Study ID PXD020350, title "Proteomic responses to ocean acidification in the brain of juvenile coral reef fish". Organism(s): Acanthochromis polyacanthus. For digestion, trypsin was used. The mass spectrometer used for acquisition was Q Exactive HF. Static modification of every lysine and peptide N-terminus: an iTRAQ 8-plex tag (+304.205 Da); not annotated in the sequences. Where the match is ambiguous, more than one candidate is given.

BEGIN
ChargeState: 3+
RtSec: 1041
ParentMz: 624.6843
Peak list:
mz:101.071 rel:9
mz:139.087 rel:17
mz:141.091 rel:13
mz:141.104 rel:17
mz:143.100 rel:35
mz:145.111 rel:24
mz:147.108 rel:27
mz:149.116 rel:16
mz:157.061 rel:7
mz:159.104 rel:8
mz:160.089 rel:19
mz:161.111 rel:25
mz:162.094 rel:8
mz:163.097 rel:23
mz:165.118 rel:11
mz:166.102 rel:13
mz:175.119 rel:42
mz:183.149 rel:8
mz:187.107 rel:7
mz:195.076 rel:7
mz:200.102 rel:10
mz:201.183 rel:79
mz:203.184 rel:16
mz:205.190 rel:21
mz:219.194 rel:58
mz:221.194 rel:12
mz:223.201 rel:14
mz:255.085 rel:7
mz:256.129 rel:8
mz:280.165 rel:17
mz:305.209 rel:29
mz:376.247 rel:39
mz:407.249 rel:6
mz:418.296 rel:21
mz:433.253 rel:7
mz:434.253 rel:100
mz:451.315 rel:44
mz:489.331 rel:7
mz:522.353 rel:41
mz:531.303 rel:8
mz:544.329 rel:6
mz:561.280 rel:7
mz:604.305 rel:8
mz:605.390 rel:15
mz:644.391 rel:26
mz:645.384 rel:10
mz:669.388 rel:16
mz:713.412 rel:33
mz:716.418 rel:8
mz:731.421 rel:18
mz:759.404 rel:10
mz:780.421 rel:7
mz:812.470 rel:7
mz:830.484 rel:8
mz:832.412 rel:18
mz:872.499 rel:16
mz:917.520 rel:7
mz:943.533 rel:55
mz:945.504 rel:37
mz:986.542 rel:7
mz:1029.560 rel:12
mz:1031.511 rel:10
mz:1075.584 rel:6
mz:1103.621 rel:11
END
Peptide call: EPISVSSAQM[Oxidation]AK - confident, 99%
Calculated monoisotopic mass: 1871.0284 Da
Mass error: +1.4 ppm
Matched intensity: 31%
Protein match: Carbonic anhydrase (A0A3Q1FGY0)
Protein's organism: Acanthochromis polyacanthus
Observed mass: 1871.031 Da
Labelled peaks: [(101.071, "imm. Q"), (305.209, "whole tag"), (434.253, "b1"), (451.315, "y1"), (522.353, "y2"), (531.303, "b2"), (605.390, "y3-64"), (644.391, "b3"), (669.388, "y3"), (713.412, "b4-18"), (731.421, "b4"), (780.421, "y4-17"), (812.470, "b5-18"), (830.484, "b5"), (917.520, "b6"), (986.542, "b7-18"), (1075.584, "b8")]